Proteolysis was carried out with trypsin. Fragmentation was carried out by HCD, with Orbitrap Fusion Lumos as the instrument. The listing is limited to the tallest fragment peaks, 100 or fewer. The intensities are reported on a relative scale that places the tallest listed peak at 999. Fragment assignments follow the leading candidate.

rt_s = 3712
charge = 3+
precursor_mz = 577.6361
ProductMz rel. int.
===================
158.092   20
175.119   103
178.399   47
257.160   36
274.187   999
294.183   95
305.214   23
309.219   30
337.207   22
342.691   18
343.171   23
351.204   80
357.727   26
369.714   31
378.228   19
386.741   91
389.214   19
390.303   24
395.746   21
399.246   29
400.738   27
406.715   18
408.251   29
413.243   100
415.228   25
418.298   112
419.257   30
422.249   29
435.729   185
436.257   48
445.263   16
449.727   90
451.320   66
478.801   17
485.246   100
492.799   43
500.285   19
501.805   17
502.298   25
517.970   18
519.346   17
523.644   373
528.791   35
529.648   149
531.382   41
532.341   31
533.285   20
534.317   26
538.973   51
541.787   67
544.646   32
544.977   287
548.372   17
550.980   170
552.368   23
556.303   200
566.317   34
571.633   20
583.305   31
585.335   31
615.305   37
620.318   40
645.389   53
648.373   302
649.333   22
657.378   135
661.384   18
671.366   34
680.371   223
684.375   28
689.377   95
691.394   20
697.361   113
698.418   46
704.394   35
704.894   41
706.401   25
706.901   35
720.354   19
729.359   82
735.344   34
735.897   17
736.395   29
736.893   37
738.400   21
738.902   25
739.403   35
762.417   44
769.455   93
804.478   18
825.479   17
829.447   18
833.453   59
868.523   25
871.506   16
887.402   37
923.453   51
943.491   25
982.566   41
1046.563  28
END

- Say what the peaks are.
  158.092 [y1-NH3] | 175.119 [y1] | 257.160 [y2-NH3] | 274.187 [y2] | 294.183 [b3-H3PO4²⁺] | 305.214 [whole tag] | 343.171 [b3²⁺] | 351.204 [b4-H3PO4²⁺] | 389.214 [y3] | 400.738 [b5-H3PO4²⁺] | 436.257 [b6-H3PO4²⁺] | 449.727 [b5²⁺] | 485.246 [b6²⁺] | 492.799 [b7-H3PO4²⁺] | 502.298 [y4] | 541.787 [b7²⁺] | 544.977 [precursor-H3PO4³⁺] | 556.303 [precursor-CH4SO³⁺] | 566.317 [b8-H3PO4²⁺] | 571.633 [precursor-H2O³⁺] | 585.335 [y5-CH4SO] | 615.305 [b8²⁺] | 649.333 [y5] | 680.371 [b10-H3PO4²⁺] | 698.418 [y6-CH4SO] | 720.354 [b10-H2O²⁺] | 729.359 [b10²⁺] | 762.417 [y6] | 769.455 [y7-CH4SO] | 833.453 [y7] | 868.523 [y8-CH4SO] | 871.506 [b6-H3PO4] | 982.566 [y9-CH4SO] | 1046.563 [y9]

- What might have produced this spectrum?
  [TMTpro]-RGS[Phospho]NVALM[Oxidation]LDVR, probability 0.99

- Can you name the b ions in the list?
  b3, b5, b6, b7, b8 and b10.

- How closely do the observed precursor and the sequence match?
  Using the theoretical m/z of 577.6363, one obtains an error of -0.4 ppm.

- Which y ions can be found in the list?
  y1, y2, y3, y4, y5, y6, y7 and y9.

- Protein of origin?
  Tyrosine-protein phosphatase non-receptor type 7 (PTPN7, P35236), residues 42 to 53.